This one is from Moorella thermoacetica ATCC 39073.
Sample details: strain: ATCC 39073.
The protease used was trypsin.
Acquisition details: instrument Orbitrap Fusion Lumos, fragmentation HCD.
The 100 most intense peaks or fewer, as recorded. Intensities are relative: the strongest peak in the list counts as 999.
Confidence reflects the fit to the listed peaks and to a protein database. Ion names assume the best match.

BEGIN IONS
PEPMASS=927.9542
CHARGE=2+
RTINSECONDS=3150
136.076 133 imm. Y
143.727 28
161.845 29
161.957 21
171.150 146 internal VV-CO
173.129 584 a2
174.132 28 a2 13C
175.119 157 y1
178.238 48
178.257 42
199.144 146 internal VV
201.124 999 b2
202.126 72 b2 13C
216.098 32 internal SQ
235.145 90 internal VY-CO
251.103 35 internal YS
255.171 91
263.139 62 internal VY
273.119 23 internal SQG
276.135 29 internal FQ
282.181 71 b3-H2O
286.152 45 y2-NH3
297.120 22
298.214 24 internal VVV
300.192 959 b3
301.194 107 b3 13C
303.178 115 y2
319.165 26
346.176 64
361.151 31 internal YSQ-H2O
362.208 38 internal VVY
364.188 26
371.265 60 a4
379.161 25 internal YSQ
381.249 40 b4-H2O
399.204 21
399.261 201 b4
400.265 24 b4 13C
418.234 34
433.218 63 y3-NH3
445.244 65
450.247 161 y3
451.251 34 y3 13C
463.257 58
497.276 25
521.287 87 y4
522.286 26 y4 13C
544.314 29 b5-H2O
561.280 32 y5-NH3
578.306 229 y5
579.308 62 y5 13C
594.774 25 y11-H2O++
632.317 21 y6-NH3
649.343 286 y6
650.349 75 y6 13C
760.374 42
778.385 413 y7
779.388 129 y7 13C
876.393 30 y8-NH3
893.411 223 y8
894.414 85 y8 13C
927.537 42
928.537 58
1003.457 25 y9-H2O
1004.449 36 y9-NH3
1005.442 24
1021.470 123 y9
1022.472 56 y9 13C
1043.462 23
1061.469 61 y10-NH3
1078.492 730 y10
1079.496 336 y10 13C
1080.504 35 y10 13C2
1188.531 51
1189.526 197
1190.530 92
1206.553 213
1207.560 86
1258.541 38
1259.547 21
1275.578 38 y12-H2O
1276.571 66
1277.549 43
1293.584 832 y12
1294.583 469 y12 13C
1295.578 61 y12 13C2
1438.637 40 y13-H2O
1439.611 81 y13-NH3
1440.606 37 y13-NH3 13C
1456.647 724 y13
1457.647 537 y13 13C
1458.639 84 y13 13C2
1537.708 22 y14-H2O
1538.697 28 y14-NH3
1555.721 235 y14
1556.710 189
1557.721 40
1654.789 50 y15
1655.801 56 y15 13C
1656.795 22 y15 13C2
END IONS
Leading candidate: TVVVYSQGQDEAGAFQR
Chance of being right: 0.99
Elemental formula: C80H123N23O28; Calculated mass: 1853.8908 Da; Precursor mass error: +1.6 ppm; Matched intensity: 86%; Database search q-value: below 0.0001; Stretches of unproven order: T1-V2, S6-Q7